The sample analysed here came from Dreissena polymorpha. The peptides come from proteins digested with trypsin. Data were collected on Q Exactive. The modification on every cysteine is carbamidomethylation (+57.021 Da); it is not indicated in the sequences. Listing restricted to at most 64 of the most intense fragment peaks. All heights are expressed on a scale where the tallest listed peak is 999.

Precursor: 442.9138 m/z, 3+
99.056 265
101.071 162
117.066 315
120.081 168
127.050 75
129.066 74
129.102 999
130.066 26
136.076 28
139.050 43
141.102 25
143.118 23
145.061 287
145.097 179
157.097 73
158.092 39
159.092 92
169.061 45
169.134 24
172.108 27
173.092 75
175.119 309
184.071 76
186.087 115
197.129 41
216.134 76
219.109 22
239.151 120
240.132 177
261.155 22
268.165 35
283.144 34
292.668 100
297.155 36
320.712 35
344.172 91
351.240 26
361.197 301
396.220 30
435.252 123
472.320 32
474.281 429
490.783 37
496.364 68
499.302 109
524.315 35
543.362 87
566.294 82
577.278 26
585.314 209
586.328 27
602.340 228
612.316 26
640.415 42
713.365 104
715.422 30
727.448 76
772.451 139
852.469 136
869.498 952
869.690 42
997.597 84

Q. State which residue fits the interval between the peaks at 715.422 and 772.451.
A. Here the gap is 57.029, a match for glycine (G) with its residue mass of 57.021.

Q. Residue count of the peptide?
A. It contains 12 residues.

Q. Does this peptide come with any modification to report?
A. No modifications to list.

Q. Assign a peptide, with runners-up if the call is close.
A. GSGQKPGLQIWR
Confidence in the match: 0.99

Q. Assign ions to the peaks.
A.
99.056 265 n/a
101.071 162 imm. Q
117.066 315 a2
120.081 168 n/a
127.050 75 b2-H2O
129.066 74 n/a
129.102 999 n/a
130.066 26 n/a
136.076 28 n/a
139.050 43 n/a
141.102 25 n/a
143.118 23 n/a
145.061 287 b2
145.097 179 n/a
157.097 73 n/a
158.092 39 y1-NH3
159.092 92 imm. W
169.061 45 n/a
169.134 24 n/a
172.108 27 n/a
173.092 75 n/a
175.119 309 y1
184.071 76 b3-H2O
186.087 115 int. GQ
197.129 41 n/a
216.134 76 n/a
219.109 22 n/a
239.151 120 n/a
240.132 177 n/a
261.155 22 n/a
268.165 35 int. PGL
283.144 34 n/a
292.668 100 n/a
297.155 36 n/a
320.712 35 n/a
344.172 91 y2-NH3
351.240 26 n/a
361.197 301 y2
396.220 30 n/a
435.252 123 y7^2+
472.320 32 n/a
474.281 429 y3
490.783 37 y8-NH3^2+
496.364 68 n/a
499.302 109 y8^2+
524.315 35 n/a
543.362 87 n/a
566.294 82 n/a
577.278 26 n/a
585.314 209 y4-NH3
586.328 27 n/a
602.340 228 y4
612.316 26 b7
640.415 42 n/a
713.365 104 n/a
715.422 30 y5
727.448 76 n/a
772.451 139 y6
852.469 136 y7-NH3
869.498 952 y7
869.690 42 n/a
997.597 84 y8